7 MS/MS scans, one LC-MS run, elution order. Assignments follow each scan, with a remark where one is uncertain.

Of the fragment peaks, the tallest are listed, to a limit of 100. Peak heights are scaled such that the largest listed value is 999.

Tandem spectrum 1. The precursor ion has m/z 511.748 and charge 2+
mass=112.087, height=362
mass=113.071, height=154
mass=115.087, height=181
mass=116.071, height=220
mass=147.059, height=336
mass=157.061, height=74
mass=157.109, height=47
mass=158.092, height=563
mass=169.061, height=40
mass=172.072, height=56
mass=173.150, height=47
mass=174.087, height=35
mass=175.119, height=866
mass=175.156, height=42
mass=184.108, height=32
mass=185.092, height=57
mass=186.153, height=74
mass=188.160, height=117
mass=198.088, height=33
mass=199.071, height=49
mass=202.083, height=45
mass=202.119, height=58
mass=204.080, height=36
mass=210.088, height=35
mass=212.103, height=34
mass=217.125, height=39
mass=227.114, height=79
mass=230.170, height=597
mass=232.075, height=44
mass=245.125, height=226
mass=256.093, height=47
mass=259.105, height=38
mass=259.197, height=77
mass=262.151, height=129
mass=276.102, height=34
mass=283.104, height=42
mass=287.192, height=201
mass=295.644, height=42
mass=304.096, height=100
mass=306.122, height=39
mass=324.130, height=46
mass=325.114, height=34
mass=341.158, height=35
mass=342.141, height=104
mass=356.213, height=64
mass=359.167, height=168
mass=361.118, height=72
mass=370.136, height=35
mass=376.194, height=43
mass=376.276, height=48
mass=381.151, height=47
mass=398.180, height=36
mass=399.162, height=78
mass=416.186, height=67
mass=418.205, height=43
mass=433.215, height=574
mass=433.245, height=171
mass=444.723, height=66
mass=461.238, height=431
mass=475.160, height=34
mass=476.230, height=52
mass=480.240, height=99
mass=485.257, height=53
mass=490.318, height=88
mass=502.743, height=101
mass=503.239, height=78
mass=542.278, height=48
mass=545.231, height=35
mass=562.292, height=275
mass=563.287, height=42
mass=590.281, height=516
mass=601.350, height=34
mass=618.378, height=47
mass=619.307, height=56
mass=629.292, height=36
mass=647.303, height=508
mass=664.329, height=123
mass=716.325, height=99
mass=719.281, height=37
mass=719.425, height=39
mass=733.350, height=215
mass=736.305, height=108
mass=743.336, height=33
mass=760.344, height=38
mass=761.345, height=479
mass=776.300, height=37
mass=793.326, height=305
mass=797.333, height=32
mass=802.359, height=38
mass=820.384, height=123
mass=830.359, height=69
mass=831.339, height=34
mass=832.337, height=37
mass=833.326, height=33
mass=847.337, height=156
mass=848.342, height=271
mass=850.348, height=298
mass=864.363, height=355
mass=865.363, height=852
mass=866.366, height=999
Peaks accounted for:
112.087	imm R-NH3
157.109	y1-H2O
158.092	y1-NH3
172.072	int(GN)
174.087	int(NS-CO)
175.119	y1
202.083	int(NS)
230.170	cleaved tag
245.125	y2-NH3
259.105	int(GNS)
259.197	a1
262.151	y2
276.102	int(C[+71.0371]E-CO)
287.192	b1
304.096	int(C[+71.0371]E)
359.167	y3-NH3
361.118	int(C[+71.0371]EG)
376.194	y3
416.186	y4-NH3
433.215	y4
433.245	a2
461.238	b2
475.160	int(C[+71.0371]EGN)
502.743	prec-H2O^2
503.239	prec-NH3^2
545.231	y5-NH3
562.292	a3
590.281	b3
619.307	a4
629.292	b4-H2O
647.303	b4
719.281	y6-NH3
733.350	a5
736.305	y6
743.336	b5-H2O
761.345	b5
830.359	b6-H2O
Rank 1: [+229.1629]-GC[+71.0371]EGNSR
Probability: 0.85
Runners-up: something unlisted, 0.15
Protein's organism: Homo sapiens

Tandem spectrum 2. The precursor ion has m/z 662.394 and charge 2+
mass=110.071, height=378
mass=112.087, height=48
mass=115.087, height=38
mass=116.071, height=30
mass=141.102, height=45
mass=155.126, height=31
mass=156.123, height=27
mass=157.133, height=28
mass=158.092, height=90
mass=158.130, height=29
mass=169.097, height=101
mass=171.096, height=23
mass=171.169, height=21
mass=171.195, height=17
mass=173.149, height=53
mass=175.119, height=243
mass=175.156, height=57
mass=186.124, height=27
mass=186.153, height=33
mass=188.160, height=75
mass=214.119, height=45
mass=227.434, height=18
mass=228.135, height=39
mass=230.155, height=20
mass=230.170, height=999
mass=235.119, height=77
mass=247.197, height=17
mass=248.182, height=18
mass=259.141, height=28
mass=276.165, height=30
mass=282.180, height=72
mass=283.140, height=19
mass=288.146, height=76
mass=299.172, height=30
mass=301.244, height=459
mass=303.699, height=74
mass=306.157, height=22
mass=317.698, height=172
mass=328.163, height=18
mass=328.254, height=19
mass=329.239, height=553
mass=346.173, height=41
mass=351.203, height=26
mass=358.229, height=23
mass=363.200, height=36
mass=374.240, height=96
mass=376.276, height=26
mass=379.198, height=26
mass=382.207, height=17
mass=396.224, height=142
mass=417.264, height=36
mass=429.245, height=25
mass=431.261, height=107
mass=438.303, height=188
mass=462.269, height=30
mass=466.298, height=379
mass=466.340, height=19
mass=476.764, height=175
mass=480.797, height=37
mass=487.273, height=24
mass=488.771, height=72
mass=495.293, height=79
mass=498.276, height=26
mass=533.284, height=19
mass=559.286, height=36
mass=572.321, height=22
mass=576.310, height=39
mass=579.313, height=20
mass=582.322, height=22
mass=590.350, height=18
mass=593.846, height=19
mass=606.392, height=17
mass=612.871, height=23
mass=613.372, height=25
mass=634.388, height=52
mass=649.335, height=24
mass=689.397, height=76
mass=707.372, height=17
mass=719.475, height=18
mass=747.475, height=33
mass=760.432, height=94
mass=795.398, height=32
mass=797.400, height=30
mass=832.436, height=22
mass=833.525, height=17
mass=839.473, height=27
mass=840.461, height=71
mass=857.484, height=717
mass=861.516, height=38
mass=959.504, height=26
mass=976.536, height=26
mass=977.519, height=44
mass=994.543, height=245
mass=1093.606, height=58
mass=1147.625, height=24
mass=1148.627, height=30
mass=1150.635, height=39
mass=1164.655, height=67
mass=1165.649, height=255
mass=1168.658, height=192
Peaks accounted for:
110.071	imm H
112.087	imm R-NH3
141.102	int(PA-CO)
158.092	y1-NH3
169.097	int(PA)
175.119	y1
186.124	int(NV-CO)
214.119	int(NV)
228.135	int(LN)
230.170	cleaved tag
235.119	int(HP)
259.141	y2-NH3
276.165	y2
282.180	int(PAL)
299.172	int(ALN)
301.244	a1
306.157	int(HPA)
329.239	b1
346.173	y3-NH3
363.200	y3
374.240	b5^2
396.224	int(PALN)
429.245	y8^2
431.261	b6^2
438.303	a2
462.269	y4
466.298	b2
480.797	b7^2
488.771	y9-H2O^2
495.293	int(PALNV)
559.286	y5-NH3
576.310	y5
582.322	int(PALNVS)
606.392	a4
634.388	b4
689.397	y6
719.475	a5
747.475	b5
760.432	y7
833.525	a6
839.473	y8-H2O
840.461	y8-NH3
857.484	y8
861.516	b6
976.536	y9-H2O
977.519	y9-NH3
994.543	y9
Rank 1: (+229.16)-VHPALNVSTR via the M+1 peak
Probability: 0.99
Calculated monoisotopic mass: 1321.7669 Da
Backbone bonds with an ion: 9 of 9
Protein's organism: Homo sapiens

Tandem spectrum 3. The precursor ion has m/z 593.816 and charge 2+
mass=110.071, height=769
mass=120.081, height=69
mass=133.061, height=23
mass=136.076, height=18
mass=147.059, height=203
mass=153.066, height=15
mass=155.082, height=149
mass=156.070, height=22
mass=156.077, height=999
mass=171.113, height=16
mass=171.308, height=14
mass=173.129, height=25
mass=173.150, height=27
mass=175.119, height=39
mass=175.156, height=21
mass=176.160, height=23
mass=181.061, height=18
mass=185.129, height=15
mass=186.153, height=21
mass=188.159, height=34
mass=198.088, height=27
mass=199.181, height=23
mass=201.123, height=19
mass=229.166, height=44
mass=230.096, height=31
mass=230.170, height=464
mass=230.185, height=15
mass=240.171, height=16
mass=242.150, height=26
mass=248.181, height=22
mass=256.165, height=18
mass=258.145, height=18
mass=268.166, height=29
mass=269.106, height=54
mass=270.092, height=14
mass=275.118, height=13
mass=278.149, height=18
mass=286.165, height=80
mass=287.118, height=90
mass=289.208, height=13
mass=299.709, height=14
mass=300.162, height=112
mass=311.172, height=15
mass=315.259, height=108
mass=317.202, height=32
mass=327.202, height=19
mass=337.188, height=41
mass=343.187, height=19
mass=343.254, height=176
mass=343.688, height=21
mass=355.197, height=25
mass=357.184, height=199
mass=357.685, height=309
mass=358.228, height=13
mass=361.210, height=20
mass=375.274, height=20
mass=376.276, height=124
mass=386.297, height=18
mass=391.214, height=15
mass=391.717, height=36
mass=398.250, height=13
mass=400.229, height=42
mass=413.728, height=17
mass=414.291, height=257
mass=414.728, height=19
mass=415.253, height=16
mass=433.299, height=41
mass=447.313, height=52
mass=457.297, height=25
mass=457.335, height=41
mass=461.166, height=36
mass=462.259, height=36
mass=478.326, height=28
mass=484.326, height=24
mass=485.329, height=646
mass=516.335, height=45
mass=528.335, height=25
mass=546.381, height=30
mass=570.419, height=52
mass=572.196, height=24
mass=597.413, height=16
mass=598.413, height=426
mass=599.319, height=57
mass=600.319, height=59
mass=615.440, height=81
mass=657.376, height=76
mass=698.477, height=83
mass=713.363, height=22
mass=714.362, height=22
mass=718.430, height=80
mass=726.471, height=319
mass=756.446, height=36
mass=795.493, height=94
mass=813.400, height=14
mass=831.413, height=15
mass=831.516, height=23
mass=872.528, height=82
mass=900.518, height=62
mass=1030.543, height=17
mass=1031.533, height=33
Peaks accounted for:
110.071	imm H
156.077	y1
185.129	int(AL)
230.170	cleaved tag
242.150	int(LQ)
256.165	int(AAL)
269.106	y2-H2O
287.118	y2
315.259	a1
343.254	b1
386.297	a2
414.291	b2
457.335	a3
461.166	y3
485.329	b3
570.419	a4
572.196	y4-NH3
598.413	b4
698.477	a5
726.471	b5
872.528	a6
900.518	b6
Rank 1: [+229.1629]-IAALQC[+71.0371]MH
Probability: 0.85
Runners-up: something unlisted, 0.15
Protein's organism: Homo sapiens

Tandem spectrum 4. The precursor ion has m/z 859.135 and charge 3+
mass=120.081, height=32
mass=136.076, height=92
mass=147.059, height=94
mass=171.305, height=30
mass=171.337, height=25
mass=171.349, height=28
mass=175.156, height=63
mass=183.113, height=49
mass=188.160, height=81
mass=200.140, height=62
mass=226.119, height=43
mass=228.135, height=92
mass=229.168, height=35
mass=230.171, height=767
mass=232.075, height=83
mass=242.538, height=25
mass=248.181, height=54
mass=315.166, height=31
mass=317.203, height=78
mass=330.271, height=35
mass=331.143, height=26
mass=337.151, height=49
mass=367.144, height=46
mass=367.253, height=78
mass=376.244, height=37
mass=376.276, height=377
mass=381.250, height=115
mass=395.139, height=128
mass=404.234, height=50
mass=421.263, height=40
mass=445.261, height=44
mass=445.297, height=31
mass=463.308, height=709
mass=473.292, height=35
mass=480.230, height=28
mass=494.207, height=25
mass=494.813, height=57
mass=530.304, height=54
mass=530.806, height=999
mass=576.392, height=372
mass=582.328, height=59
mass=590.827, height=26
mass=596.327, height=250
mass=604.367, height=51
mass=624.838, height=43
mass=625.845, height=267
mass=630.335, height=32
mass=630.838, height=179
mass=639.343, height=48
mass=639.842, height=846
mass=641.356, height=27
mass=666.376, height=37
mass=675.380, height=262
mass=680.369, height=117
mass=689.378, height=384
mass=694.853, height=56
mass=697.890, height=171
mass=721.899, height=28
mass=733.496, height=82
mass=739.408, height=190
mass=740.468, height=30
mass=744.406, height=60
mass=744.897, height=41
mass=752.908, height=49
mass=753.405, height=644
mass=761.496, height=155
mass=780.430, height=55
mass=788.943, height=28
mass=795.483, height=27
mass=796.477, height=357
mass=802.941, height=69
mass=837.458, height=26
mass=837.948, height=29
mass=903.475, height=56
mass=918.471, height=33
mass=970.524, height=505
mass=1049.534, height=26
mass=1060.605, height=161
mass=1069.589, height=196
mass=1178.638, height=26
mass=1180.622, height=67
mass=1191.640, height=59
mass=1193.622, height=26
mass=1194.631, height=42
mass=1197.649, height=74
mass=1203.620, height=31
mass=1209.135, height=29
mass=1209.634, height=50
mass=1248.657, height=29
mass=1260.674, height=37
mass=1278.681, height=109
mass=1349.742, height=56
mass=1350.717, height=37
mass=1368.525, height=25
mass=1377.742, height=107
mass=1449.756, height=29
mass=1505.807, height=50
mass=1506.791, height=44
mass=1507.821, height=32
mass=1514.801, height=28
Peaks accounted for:
136.076	imm Y
200.140	int(VQ-CO)
228.135	int(VQ)
230.171	cleaved tag
232.075	int(C[+71.0371]G)
315.166	int(SVQ)
331.143	int(VC[+71.0371]G)
376.276	y1
395.139	int(C[+71.0371]GY)
421.263	b4-NH3^2
445.297	y2-H2O
463.308	y2
473.292	b5^2
494.207	int(VC[+71.0371]GY)
530.806	b6^2
576.392	y3
596.327	b7^2
630.838	b8-H2O^2
639.842	b8^2
680.369	b9-H2O^2
689.378	b9^2
744.406	b10-H2O^2
744.897	b10-NH3^2
753.405	b10^2
796.477	y5
802.941	b11^2
918.471	b13^2
970.524	y6
1060.605	b6
1069.589	y7
1180.622	y8-NH3
1191.640	b7
1197.649	y8
1260.674	b8-H2O
1278.681	b8
1349.742	a9
1377.742	b9
1505.807	b10
1514.801	y11
Rank 1: [+229.1629]-ASK[+229.1629]P[+15.9949]SDMSVQVC[+71.0371]GYISK[+229.1629] via the M+1 peak
Probability: 0.90
Protein's organism: Homo sapiens

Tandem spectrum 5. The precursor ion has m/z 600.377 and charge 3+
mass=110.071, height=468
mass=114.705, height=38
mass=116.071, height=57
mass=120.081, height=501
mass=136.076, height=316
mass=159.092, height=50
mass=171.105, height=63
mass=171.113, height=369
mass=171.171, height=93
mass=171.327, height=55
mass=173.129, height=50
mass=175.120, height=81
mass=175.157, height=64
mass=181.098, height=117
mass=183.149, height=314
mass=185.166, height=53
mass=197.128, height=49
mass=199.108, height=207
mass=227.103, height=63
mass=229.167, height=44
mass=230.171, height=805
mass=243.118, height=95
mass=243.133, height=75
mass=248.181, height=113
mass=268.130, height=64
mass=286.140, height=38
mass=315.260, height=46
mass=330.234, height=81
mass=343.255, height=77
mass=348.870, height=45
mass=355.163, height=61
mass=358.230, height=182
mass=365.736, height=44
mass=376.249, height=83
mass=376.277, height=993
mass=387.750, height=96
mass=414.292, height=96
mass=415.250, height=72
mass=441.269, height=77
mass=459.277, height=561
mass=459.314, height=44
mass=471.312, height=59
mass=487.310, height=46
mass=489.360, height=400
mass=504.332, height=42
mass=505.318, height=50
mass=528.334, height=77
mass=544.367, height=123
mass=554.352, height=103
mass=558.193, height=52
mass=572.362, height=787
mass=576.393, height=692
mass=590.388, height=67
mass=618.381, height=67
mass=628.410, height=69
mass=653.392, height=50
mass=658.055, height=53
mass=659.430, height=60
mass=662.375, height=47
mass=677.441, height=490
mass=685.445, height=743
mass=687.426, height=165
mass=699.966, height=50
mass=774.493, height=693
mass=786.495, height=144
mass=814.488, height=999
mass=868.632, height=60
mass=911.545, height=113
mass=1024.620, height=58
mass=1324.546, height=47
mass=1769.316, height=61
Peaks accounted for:
171.113	int(PT-CO)
181.098	int(PT-H2O)
199.108	int(PT)
227.103	int(EP)
230.171	cleaved tag
243.133	int(LE)
268.130	int(PTS-H2O)
286.140	int(PTS)
330.234	a1
358.230	b1
376.277	y1
387.750	y5^2
441.269	b2-H2O
459.277	b2
489.360	y2
544.367	a3
554.352	b3-H2O
572.362	b3
576.393	y3
659.430	y4-H2O
677.441	y4
685.445	b4
774.493	y5
786.495	a5
814.488	b5
911.545	b6
1024.620	b7
Rank 1: (+229.16)-QTILEPIPTSLK(+229.16) via the M+1 peak
Probability: 0.99
Calculated monoisotopic mass: 1797.1017 Da
Backbone bonds with an ion: 11 of 11
Protein's organism: Homo sapiens

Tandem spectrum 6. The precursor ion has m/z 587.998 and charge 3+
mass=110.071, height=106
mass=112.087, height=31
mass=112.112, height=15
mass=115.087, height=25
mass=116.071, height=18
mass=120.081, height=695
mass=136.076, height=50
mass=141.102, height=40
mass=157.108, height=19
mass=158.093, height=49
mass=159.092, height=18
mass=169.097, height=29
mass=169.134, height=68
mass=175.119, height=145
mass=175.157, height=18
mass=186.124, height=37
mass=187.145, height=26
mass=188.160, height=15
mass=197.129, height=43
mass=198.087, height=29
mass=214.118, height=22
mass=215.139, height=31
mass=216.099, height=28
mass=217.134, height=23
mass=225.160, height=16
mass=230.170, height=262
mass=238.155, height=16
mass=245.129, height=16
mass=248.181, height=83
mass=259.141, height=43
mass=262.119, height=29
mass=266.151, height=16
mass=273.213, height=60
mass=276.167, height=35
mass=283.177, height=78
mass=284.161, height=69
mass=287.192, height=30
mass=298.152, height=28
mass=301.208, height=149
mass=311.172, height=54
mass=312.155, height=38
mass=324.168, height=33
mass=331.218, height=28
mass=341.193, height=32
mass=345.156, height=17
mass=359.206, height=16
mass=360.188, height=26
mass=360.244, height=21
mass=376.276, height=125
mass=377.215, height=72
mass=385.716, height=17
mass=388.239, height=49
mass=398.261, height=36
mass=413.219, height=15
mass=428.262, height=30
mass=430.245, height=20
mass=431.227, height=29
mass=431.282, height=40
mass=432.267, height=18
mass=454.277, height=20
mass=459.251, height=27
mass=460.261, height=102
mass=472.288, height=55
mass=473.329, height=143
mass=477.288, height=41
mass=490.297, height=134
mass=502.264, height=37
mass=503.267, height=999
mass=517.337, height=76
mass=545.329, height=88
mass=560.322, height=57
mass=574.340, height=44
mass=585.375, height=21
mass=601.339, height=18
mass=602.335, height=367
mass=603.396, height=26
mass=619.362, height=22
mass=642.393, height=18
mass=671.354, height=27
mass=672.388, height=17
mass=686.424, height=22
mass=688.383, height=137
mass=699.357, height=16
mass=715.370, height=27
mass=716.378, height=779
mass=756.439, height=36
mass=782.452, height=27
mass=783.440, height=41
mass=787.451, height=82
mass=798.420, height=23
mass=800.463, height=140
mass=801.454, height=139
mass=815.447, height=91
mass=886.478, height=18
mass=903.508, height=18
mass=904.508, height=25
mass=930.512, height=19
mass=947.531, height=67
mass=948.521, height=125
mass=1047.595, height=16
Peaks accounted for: no assignments
Rank 1: unknown

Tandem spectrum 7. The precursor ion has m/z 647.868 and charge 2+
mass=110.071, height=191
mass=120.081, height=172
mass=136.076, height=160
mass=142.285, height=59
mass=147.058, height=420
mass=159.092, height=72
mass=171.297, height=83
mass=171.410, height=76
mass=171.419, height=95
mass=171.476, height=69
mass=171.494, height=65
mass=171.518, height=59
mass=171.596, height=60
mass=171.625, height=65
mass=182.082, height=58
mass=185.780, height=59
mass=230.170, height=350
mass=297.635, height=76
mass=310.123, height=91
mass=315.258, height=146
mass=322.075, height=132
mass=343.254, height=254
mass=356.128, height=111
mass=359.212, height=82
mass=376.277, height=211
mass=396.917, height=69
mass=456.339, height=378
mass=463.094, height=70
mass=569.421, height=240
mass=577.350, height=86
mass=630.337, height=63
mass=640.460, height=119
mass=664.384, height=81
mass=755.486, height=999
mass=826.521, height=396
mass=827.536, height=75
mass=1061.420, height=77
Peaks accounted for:
136.076	imm Y
182.082	y1
230.170	cleaved tag
315.258	a1
343.254	b1
356.128	y2
456.339	b2
569.421	b3
640.460	b4
755.486	b5
826.521	b6
Rank 1: [+229.1629]-LILADALC[+71.0371]Y
Probability: 0.90
Protein's organism: Homo sapiens

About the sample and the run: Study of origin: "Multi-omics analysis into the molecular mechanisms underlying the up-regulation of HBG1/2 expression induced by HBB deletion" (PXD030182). Sample organism: Homo sapiens. Conditions of this sample: strain: HUDEP2; material: cells; mixed conditions: wild type and HBB knockout. The digesting enzyme was trypsin. Measured on LTQ Orbitrap (HCD).